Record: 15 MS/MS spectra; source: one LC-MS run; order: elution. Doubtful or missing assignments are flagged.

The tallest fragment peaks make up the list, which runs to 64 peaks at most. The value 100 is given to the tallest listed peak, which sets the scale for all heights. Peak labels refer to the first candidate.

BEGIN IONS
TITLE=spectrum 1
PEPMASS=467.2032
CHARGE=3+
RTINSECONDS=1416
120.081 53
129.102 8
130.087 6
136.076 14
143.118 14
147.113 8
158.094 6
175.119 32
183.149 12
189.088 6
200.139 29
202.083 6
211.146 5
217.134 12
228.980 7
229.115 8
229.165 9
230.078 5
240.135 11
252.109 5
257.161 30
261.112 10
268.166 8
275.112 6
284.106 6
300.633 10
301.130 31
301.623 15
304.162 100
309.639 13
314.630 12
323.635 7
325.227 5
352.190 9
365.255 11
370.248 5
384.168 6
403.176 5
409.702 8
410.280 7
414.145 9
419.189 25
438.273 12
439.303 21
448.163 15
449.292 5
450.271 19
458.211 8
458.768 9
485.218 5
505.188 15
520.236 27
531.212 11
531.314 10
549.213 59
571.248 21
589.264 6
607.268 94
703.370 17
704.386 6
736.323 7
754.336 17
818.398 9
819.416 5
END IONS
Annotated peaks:
  175.119 y1 +R
  304.162 y2 +E
  419.189 y3 +D
  520.236 y4 +T
  607.268 y5 +S
  754.336 y6 +F
  301.130 b2 +YH
  448.163 b3 +M(ox)
  549.213 b4 +T
  275.112 b4++
  323.635 b5++ +P
  158.094 y1-NH3
  252.109 y4-NH3++
  589.264 y5-H2O
  736.323 y6-H2O
  384.168 b3-CH4SO
  485.218 b4-CH4SO
  314.630 b5-H2O++
  189.088 int. ST
  120.081 Imm-F
  136.076 Imm-Y
Likeliest peptide: YHM(ox)TPFSTDER
Certainty: very high
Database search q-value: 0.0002 | Measured neutral mass: 1398.588 Da

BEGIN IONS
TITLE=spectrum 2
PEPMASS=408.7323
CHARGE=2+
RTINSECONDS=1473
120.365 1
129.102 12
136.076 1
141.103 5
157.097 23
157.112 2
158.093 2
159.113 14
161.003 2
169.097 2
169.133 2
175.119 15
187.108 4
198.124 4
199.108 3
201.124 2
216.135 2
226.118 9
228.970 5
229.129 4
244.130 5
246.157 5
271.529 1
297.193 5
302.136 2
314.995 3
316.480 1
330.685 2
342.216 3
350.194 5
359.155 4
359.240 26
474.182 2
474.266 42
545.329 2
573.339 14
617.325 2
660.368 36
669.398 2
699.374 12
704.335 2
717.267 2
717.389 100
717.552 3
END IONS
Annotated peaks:
  175.119 y1 +R
  246.157 y2 +A
  359.240 y3 +I
  474.266 y4 +D
  573.339 y5 +V
  660.368 y6 +S
  330.685 y6++
  717.389 y7 +G
  157.097 b2 +VG
  244.130 b3 +S
  158.093 y1-NH3
  229.129 y2-NH3
  342.216 y3-NH3
  699.374 y7-H2O
  350.194 y7-H2O++
  226.118 b3-H2O
  129.102 a2
  216.135 a3
  159.113 int. SV-CO
  169.097 int. SV-H2O
  187.108 int. SV
  302.136 int. SVD
  359.155 int. GSVD
Likeliest peptide: VGSVDIAR
Certainty: very high
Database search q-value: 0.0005 | Measured neutral mass: 815.450 Da

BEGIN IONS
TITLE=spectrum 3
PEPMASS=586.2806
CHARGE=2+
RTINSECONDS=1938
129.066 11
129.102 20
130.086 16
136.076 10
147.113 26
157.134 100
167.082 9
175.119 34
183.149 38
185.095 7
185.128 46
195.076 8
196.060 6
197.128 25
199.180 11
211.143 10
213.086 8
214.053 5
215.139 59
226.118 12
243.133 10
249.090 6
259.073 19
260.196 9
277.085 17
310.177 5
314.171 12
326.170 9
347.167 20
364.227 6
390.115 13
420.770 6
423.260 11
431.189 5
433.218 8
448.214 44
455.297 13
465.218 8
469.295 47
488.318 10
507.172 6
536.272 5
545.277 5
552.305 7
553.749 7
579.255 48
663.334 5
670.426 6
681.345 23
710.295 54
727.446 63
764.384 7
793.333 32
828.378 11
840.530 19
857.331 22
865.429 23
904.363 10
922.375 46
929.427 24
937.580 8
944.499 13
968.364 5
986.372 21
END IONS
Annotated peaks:
  147.113 y1 +K
  260.196 y2 +L
  423.260 y3 +Y
  552.305 y4 +E
  681.345 y5 +E
  828.378 y6 +M(ox)
  929.427 y7 +T
  465.218 y7++
  243.133 b2 +EI
  129.102 y1-H2O
  130.086 y1-NH3
  663.334 y5-H2O
  764.384 y6-CH4SO
  865.429 y7-CH4SO
  433.218 y7-CH4SO++
  326.170 b3-H2O
  215.139 a2
  136.076 Imm-Y
Likeliest peptide: EITM(ox)EEYLK
Certainty: very high
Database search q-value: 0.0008 | Measured neutral mass: 1170.547 Da
Another precursor seems to contribute: ALEMM(ox)MTGDR (2+, m/z 585.75): y1 175.119, b2 185.128, b3 314.171, y3 347.167, y4 448.214, y5 579.255, y7 857.331, y8 986.372

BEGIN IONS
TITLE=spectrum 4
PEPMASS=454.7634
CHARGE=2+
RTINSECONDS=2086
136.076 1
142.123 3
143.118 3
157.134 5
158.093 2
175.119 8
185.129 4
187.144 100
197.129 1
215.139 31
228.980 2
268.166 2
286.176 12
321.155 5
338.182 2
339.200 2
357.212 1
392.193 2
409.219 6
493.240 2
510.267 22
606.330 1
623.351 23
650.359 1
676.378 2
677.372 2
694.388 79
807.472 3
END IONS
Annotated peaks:
  175.119 y1 +R
  338.182 y2 +Y
  409.219 y3 +A
  510.267 y4 +T
  623.351 y5 +L
  694.388 y6 +A
  807.472 y7 +L
  215.139 b2 +TL
  286.176 b3 +A
  158.093 y1-NH3
  321.155 y2-NH3
  392.193 y3-NH3
  493.240 y4-NH3
  606.330 y5-NH3
  676.378 y6-H2O
  197.129 b2-H2O
  268.166 b3-H2O
  187.144 a2
  157.134 int. LA-CO
  185.129 int. LA
  357.212 int. ALTA
  136.076 Imm-Y
Likeliest peptide: TLALTAYR
Certainty: very high
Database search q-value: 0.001 | Measured neutral mass: 907.512 Da

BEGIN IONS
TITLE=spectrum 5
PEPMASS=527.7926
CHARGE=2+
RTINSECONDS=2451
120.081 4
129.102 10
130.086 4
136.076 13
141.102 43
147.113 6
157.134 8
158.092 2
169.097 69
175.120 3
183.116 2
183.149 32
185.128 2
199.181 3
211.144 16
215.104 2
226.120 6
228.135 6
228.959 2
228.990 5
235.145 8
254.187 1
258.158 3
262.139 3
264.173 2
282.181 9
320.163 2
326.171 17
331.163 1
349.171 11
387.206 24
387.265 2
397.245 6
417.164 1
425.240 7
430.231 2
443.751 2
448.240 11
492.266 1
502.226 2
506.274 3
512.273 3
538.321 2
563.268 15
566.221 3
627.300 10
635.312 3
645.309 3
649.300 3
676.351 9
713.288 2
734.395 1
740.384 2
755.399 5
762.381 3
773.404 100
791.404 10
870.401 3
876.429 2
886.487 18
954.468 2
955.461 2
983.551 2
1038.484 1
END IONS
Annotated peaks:
  147.113 y1 +K
  262.139 y2 +D
  349.171 y3 +S
  448.240 y4 +V
  563.268 y5 +D
  676.351 y6 +L
  773.404 y7 +P
  387.206 y7++
  886.487 y8 +L
  443.751 y8++
  169.097 b2 +AP
  282.181 b3 +L
  129.102 y1-H2O
  130.086 y1-NH3
  331.163 y3-H2O
  430.231 y4-H2O
  755.399 y7-H2O
  264.173 b3-H2O
  141.102 a2
  254.187 a3
  183.149 int. PL-CO
  211.144 int. PL
  215.104 int. DV
  326.171 int. PLD
  417.164 int. DVSD
  425.240 int. PLDV
  512.273 int. PLDVS
  627.300 int. PLDVSD
Likeliest peptide: APLPLDVSDK
Certainty: very high
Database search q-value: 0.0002 | Measured neutral mass: 1053.571 Da
Another precursor seems to contribute: VYGVEFSPR (2+, m/z 527.27): y1 175.120, b3 320.163, y4 506.274, y5 635.312, y7 791.404, y8 954.468

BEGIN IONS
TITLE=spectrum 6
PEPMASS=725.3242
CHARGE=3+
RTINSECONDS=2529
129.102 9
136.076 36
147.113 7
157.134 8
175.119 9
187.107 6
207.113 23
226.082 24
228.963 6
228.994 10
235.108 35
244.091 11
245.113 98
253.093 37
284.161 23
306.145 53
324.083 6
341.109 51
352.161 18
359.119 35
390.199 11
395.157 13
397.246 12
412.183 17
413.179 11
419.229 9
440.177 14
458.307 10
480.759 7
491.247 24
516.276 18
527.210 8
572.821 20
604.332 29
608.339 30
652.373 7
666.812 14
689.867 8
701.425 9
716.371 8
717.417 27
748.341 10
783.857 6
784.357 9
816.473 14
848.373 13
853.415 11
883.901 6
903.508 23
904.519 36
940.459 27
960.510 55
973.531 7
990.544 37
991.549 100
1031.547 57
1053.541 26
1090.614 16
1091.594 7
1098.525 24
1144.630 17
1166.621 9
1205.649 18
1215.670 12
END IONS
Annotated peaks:
  245.113 y2 +PE
  666.812 b11++
  748.341 b12++ +Y
  783.857 b13++ +A
  848.373 b14++ +E
  883.901 b15++ +A
  284.161 b5-NH3++
  136.076 Imm-Y
  784.357 b13++ isotope
Likeliest peptide: KGIREDLDEEM(ox)YAEAYPE
Certainty: high
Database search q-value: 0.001 | Measured neutral mass: 2172.951 Da

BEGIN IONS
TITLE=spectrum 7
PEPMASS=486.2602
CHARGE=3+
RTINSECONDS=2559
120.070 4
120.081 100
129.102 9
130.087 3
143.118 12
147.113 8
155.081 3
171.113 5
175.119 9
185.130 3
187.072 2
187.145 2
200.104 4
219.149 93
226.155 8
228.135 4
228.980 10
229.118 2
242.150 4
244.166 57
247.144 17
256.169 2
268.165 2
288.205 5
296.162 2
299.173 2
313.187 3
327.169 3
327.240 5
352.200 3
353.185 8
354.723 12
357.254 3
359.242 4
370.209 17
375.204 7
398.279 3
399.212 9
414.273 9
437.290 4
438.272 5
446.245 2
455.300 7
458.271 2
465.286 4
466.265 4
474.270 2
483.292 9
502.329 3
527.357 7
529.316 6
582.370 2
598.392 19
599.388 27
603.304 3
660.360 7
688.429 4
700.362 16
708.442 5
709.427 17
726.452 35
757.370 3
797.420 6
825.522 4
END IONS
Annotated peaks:
  175.119 y1 +R
  288.205 y2 +L
  359.242 y3 +A
  474.270 y4 +D
  603.304 y5 +E
  700.362 y6 +P
  797.420 y7 +P
  399.212 y7++
  398.279 b4
  529.316 b5 +M
  660.360 b6 +M
  268.165 b3-NH3
  370.209 b7-H2O++
Likeliest peptide: KGVIMMPPEDALR
Certainty: high
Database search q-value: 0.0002 | Measured neutral mass: 1455.759 Da

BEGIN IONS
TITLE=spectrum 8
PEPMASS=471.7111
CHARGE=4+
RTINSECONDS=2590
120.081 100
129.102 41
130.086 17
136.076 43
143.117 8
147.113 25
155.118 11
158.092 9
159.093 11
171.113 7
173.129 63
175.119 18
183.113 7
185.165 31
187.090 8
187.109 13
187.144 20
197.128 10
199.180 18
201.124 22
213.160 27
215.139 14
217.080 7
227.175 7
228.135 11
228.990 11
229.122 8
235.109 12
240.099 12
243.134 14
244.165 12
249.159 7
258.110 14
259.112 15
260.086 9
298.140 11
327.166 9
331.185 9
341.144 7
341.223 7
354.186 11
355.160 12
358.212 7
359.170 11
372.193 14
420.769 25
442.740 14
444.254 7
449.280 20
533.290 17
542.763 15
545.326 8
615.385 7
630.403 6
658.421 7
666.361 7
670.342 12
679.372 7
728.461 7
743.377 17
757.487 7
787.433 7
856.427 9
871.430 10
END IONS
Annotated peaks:
  175.119 y1 +R
  533.290 y4 +QMV
  670.342 y5 +H
  856.427 y6 +W
  542.763 y8++ +PM
  158.092 y1-NH3
  327.166 y5-NH3++
  120.081 Imm-F
  159.093 Imm-W
Likeliest peptide: MMDM(ox)KFPMWHQMVR
Certainty: low
Not ruled out: MM(ox)DMKFPMWHQMVR (very low); M(ox)MDMKFPMWHQMVR (very low)
Positional isomers that this scan does not fully resolve.
Measured neutral mass: 1882.815 Da

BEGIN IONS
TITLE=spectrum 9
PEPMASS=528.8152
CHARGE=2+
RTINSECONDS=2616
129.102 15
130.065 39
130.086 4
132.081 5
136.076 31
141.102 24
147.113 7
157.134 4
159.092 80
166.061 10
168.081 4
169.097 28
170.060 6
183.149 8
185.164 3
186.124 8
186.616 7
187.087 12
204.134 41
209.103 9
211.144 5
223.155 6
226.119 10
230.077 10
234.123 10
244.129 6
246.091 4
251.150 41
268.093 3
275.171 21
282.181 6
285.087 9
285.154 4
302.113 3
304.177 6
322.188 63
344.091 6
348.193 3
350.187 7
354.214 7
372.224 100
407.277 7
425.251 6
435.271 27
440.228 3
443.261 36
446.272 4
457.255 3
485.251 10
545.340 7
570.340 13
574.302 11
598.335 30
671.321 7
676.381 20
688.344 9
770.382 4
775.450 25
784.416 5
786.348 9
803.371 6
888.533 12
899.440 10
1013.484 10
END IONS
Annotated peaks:
  446.272 y4
  545.340 y5 +V
  676.381 y6 +M
  775.450 y7 +V
  888.533 y8 +I
  169.097 b2 +AP
  282.181 b3 +I
  141.102 a2
Likeliest peptide: APIVMVVATR
Certainty: high
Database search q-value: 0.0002 | Measured neutral mass: 1055.616 Da
Another precursor seems to contribute: LHALYWDNMAPAGK (3+, m/z 529.60): y1 147.113, y2 204.134, b2 251.150, y3 275.171, b3 322.188, y4 372.224, b4 435.271, y5 443.261, y6 574.302, b5 598.335, y7 688.344, b6 784.416, y8 803.371, b7 899.440, b8 1013.484

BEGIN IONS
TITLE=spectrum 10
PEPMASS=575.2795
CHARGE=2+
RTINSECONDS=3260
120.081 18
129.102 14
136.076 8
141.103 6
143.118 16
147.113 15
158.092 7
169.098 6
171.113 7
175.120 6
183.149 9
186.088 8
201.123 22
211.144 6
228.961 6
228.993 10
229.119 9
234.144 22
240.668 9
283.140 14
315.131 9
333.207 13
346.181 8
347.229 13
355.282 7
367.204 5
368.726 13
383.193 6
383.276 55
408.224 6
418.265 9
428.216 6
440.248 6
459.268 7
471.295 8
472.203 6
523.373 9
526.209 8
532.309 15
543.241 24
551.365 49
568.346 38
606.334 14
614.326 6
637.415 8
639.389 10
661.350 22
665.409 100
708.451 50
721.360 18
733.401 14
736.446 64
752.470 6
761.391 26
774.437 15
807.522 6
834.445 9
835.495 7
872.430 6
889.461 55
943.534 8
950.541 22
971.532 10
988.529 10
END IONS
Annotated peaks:
  175.120 y1 +R
  346.181 y3 +GN
  459.268 y4 +I
  606.334 y5 +F
  721.360 y6 +D
  834.445 y7 +L
  158.092 y1-NH3
  526.209 b5-H2O
  120.081 Imm-F
Likeliest peptide: EDALDFIGNR
Certainty: high
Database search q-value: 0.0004 | Measured neutral mass: 1148.544 Da
Another precursor seems to contribute: RLLPANAVDLENALSK (3+, m/z 575.33): y1 147.113, y2 234.144, y3 347.229, b3 383.276, y4 418.265, y5 532.309, b5 551.365, y6 661.350, b6 665.409, b7 736.446, y7 774.437, y8 889.461, b9 950.541, y9 988.529

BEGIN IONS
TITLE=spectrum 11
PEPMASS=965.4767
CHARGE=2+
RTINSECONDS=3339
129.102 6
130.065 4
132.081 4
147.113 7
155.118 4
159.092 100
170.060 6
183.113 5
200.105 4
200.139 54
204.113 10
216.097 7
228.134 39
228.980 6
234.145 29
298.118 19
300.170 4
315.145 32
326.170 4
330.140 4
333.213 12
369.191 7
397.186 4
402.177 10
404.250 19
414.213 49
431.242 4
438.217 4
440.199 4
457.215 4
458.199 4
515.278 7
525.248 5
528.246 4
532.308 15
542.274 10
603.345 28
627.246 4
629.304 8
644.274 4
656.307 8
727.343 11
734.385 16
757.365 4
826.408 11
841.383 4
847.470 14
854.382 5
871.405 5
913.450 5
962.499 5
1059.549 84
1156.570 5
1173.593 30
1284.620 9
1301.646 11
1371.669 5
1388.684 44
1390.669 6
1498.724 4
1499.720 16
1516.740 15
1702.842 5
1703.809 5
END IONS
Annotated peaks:
  147.113 y1 +K
  234.145 y2 +S
  333.213 y3 +V
  404.250 y4 +A
  532.308 y5 +Q
  603.345 y6 +A
  734.385 y7 +M
  847.470 y8 +L
  962.499 y9 +D
  1059.549 y10 +P
  1173.593 y11 +N
  1301.646 y12 +Q
  1388.684 y13 +S
  1516.740 y14 +Q
  228.134 b2 +NL
  414.213 b3 +W
  542.274 b4 +Q
  629.304 b5 +S
  757.365 b6 +Q
  871.405 b7 +N
  129.102 y1-H2O
  515.278 y5-NH3
  1156.570 y11-NH3
  1284.620 y12-NH3
  1498.724 y14-H2O
  1499.720 y14-NH3
  397.186 b3-NH3
  525.248 b4-NH3
  854.382 b7-NH3
  200.139 a2
  216.097 int. QS
  300.170 int. LW
  315.145 int. WQ
  326.170 int. PDL
  330.140 int. SQN
  402.177 int. WQS
  458.199 int. QSQN
  528.246 int. PDLMA
  656.307 int. PDLMAQ
  159.092 Imm-W
Likeliest peptide: NLWQSQNPDLMAQAVSK
Certainty: very high
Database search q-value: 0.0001 | Measured neutral mass: 1928.939 Da

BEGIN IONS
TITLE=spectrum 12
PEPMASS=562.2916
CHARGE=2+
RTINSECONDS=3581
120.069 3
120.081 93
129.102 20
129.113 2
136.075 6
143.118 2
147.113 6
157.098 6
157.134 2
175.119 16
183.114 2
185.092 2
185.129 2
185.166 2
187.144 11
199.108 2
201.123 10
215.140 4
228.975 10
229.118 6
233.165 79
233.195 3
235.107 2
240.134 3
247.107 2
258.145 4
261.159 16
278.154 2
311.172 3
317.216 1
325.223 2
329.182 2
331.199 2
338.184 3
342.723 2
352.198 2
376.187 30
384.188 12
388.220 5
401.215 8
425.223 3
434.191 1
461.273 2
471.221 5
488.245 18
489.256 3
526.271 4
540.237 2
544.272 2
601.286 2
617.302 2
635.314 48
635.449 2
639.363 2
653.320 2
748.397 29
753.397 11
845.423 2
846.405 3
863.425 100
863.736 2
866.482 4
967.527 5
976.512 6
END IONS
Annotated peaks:
  175.119 y1 +R
  401.215 y3 +PE
  488.245 y4 +S
  635.314 y5 +F
  748.397 y6 +I
  863.425 y7 +D
  976.512 y8 +I
  261.159 b2 +FI
  376.187 b3 +D
  384.188 y3-NH3
  471.221 y4-NH3
  617.302 y5-H2O
  846.405 y7-NH3
  233.165 a2
  157.098 int. SP-CO
  185.092 int. SP
  201.123 int. ID-CO
  229.118 int. ID
  235.107 int. FS
  120.081 Imm-F
  129.113 Imm-R
Likeliest peptide: FIDIFSPER
Certainty: very high
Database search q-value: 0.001 | Measured neutral mass: 1122.569 Da

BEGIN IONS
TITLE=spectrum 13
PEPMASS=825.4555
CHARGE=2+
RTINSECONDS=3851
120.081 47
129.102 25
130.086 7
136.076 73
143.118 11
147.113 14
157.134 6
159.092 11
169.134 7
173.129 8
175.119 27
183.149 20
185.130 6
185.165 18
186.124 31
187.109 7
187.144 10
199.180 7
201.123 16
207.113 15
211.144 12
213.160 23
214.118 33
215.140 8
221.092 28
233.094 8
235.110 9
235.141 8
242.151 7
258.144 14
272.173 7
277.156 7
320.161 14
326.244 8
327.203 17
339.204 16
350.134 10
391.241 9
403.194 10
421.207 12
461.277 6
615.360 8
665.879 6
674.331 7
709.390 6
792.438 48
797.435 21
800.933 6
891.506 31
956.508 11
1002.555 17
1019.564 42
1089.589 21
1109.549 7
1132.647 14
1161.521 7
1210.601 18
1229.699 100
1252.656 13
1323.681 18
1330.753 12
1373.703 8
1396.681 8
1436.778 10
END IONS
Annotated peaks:
  175.119 y1 +R
  792.438 y7
  891.506 y8 +V
  1019.564 y9 +Q
  1132.647 y10 +I
  1229.699 y11 +P
  615.360 y11++
  1330.753 y12 +T
  665.879 y12++
  221.092 b2 +YG
  320.161 b3 +V
  421.207 b4 +T
  403.194 b4-H2O
  173.129 int. VT-CO
  183.149 int. PI-CO
  201.123 int. VT
  211.144 int. PI
  242.151 int. IQ
  258.144 int. GVT
  339.204 int. PIQ
  136.076 Imm-Y
Likeliest peptide: YGVTPIQVGLNYVAR
Certainty: very high
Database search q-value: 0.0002 | Measured neutral mass: 1648.896 Da

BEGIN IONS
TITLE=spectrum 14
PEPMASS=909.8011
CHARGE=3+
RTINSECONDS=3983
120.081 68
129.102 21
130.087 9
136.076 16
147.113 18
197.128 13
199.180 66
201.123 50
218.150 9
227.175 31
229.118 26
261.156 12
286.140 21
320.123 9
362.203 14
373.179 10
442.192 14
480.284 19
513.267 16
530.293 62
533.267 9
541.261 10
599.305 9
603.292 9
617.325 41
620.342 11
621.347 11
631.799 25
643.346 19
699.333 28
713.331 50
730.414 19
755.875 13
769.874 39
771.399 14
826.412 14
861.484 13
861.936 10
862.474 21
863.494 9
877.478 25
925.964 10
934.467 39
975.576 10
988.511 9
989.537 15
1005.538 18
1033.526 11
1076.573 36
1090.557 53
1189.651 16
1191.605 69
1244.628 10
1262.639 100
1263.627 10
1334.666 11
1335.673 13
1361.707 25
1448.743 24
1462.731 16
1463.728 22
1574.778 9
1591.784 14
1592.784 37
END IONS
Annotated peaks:
  147.113 y1 +K
  261.156 y2 +N
  362.203 y3 +T
  530.293 y5 +PA
  617.325 y6 +S
  730.414 y7 +L
  877.478 y8 +F
  1005.538 y9 +Q
  1076.573 y10 +A
  1189.651 y11 +I
  603.292 b12++
  631.799 b13++ +G
  713.331 b14++ +Y
  769.874 b15++ +L
  826.412 b16++ +I
  861.936 b17++ +A
  925.964 b18++ +Q
  129.102 y1-H2O
  130.087 y1-NH3
  513.267 y5-NH3
  988.511 y9-NH3
  1090.557 b21-H2O++
  199.180 int. LI-CO
  201.123 int. LS
  227.175 int. LI
  286.140 int. DGI
  320.123 int. GFD
  120.081 Imm-F
  136.076 Imm-Y
Likeliest peptide: AGFDGIELHGAHGYLIAQFLSPATNK
Certainty: high
Not ruled out: AGFDGIELHGAHGYLLAQFLSPATNK (very low)
Mass alone cannot separate the I and L versions.
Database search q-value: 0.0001 | Measured neutral mass: 2726.381 Da

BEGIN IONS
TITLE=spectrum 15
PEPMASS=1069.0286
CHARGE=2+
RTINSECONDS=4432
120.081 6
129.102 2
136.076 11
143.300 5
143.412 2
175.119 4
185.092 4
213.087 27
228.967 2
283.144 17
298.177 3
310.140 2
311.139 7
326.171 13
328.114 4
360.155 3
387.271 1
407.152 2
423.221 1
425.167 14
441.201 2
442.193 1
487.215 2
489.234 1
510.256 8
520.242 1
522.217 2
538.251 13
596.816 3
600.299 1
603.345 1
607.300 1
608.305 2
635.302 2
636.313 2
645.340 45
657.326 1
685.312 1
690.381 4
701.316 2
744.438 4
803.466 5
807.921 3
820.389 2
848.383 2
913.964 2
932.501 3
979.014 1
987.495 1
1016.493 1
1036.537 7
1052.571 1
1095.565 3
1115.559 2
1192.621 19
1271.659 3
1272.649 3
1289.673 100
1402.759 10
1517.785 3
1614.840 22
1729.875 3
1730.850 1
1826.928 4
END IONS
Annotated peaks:
  175.119 y1 +R
  603.345 y5
  690.381 y6 +S
  803.466 y7 +I
  932.501 y8 +E
  1095.565 y9 +Y
  1192.621 y10 +P
  596.816 y10++
  1289.673 y11 +P
  645.340 y11++
  1402.759 y12 +L
  1517.785 y13 +D
  1614.840 y14 +P
  807.921 y14++
  1729.875 y15 +D
  1826.928 y16 +P
  913.964 y16++
  987.495 y17++ +F
  311.139 b2 +YF
  848.383 b7
  1271.659 y11-H2O
  1272.649 y11-NH3
  283.144 a2
  820.389 a7
  185.092 int. PD-CO
  213.087 int. PD
  310.140 int. PDP
  326.171 int. PDL
  328.114 int. DPD
  360.155 int. FPD
  423.221 int. PDLP
  425.167 int. PDPD
  441.201 int. DPDL
  487.215 int. PPYE
  538.251 int. PDPDL
  600.299 int. PPYEI
  635.302 int. PDPDLP
  120.081 Imm-F
  136.076 Imm-Y
Likeliest peptide: YFPDPDLPPYEISSDLIR
Certainty: very high
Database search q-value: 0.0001 | Measured neutral mass: 2136.043 Da

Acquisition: Experimental condition: organism: Metallosphaera javensis; material: whole cells; treatment: none (host monoculture). For digestion, trypsin was used. Setup: Orbitrap Exploris 480, HCD.